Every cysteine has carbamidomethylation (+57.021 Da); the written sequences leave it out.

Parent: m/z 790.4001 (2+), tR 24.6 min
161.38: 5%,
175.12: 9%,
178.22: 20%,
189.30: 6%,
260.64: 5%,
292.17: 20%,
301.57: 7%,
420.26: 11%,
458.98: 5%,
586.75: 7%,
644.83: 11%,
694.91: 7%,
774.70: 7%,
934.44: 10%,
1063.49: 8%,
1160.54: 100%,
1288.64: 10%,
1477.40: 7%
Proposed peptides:
* KYKPESEELTAER (confidence 90%)
Theoretical neutral mass: 1578.7890 Da
Precursor mass error: -2.1 ppm
Explained intensity: 70%
Bond coverage: 5 of 12
From protein: Protein disulfide-isomerase (P4HB, P07237)
Taxon: Homo sapiens
Specificity: one end was not made by the enzyme
Order not fixed by the main ion series: K1-Y2, S6-E12
Marked peaks:
mz,ion
1160.54,y10+
292.17,b2+
420.26,b3+
644.83,y11++
934.44,y8+
1288.64,y11+
175.12,y1+
1063.49,y9+

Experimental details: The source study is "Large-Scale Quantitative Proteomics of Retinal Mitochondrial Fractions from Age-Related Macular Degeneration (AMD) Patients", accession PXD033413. This sample is of Homo sapiens origin. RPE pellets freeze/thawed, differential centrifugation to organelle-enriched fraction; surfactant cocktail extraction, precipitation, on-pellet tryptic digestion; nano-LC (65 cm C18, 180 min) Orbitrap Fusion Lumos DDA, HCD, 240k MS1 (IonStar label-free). Sample conditions: material: retinal pigment epithelium, organelle-enriched fraction; clinical group: early AMD (Minnesota Grading System stage 2). Protease used: trypsin. The instrument used was Orbitrap Fusion Lumos.